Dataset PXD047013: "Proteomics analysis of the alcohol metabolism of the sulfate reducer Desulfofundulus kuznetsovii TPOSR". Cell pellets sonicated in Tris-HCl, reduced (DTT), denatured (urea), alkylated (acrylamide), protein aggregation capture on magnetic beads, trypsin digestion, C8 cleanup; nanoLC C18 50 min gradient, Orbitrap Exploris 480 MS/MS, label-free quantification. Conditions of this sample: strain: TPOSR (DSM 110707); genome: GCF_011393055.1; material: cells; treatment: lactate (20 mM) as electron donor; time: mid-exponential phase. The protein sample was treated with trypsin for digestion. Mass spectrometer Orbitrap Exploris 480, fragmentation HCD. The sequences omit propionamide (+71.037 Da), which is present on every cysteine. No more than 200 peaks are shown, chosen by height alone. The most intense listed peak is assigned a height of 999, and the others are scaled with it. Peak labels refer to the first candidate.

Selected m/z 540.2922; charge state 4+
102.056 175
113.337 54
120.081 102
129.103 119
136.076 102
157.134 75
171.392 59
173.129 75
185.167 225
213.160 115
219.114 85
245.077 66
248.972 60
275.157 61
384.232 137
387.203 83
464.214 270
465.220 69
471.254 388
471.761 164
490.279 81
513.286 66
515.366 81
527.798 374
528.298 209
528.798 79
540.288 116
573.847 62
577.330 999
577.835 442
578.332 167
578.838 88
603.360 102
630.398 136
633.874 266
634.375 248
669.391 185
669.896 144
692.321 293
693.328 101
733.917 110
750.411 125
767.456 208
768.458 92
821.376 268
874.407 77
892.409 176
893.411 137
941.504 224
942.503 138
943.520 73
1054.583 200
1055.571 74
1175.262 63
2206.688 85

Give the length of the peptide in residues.
The peptide has 18 residues.

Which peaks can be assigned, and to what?
515.366 [y4], 630.398 [y5 +D], 767.456 [y6 +H], 384.232 [y6++], 941.504 [y7 +C], 471.254 [y7++], 1054.583 [y8 +L], 527.798 [y8++], 577.330 [y9++ +V], 633.874 [y10++ +I], 669.391 [y11++ +A], 733.917 [y12++ +E], 464.214 [b4], 692.321 [b6 +ID], 821.376 [b7 +E], 892.409 [b8 +A], 129.103 [y1-H2O], 874.407 [b8-H2O], 540.288 [precursor++++], 185.167 [internal IV-CO], 213.160 [internal IV], 245.077 [internal DE], 102.056 [E immonium], 136.076 [Y immonium], 465.220 [b4 M+1], 528.298 [y8++ M+1], 528.798 [y8++ M+2], 577.835 [y9++ M+1], 578.332 [y9++ M+2], 578.838 [y9++ M+3], 634.375 [y10++ M+1], 669.896 [y11++ M+1], 693.328 [b6 M+1], 768.458 [y6 M+1], 893.411 [b8 M+1], 942.503 [y7 M+1]

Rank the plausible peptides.
KGDYIDEAIVLCHDVLRK - 0.99

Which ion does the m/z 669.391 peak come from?
m/z 669.391 represents y11++, namely the last 11 residues (AIVLCHDVLRK), charge 2+.

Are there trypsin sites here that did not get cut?
The count is 2, after K1 and R17.

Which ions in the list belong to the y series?
y4, y5, y6, y7, y8, y9, y10, y11 and y12.

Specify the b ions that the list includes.
b4, b6, b7 and b8.